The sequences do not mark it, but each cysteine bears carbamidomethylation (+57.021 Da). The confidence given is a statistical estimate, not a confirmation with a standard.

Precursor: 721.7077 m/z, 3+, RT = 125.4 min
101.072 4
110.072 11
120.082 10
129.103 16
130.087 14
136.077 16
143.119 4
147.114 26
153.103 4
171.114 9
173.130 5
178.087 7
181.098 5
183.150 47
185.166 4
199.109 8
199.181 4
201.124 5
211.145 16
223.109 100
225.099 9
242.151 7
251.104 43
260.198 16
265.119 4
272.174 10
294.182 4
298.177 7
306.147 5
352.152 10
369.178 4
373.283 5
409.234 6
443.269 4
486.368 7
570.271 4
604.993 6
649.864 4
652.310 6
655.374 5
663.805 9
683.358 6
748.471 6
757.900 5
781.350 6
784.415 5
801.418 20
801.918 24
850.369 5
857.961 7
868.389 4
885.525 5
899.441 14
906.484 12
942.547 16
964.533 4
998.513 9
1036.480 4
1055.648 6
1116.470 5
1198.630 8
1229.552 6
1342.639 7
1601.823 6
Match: SYTPISTDDQLGHFDLLIK, 0.99
PTMs: none; Calculated monoisotopic mass: 2162.0895 Da; Explained intensity: 74%; Cleavages seen: 13 of 18; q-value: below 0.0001; Protein match: NADH-cytochrome b5 reductase 1 (CBR1, Q59P03); Location: 104-122; Organism: Candida albicans; Stretches of unproven order: S1-Y2, T7-D8, D9-L11, F14-D15
Labelled peaks: immonium Q = 101.072; immonium H = 110.072; immonium F = 120.082; y1-H2O = 129.103; y1-NH3 = 130.087; immonium Y = 136.077; int LG-CO = 143.119; y1 = 147.114; int LG = 171.114; int IS-CO = 173.130; int TP-H2O = 181.098; int PI-CO = 183.150; int TP = 199.109; int IS = 201.124; int PI = 211.145; a2 = 223.109; int QL = 242.151; b2 = 251.104; y2 = 260.198; int YT = 265.119; int PIS = 298.177; b3 = 352.152; y3 = 373.283; y7^2 = 443.269; y4 = 486.368; y11^2 = 649.864; y6 = 748.471; y13^2 = 757.900; y14^2 = 801.418; y14^2 isotope = 801.918; y15^2 = 857.961; y7 = 885.525; y16^2 = 906.484; y8 = 942.547; y14 = 1601.823

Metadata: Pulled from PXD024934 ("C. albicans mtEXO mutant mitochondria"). The sample analysed here came from Candida albicans. Enzyme: trypsin. Mass spectrometer: LTQ Orbitrap Elite. Fragmentation method: HCD.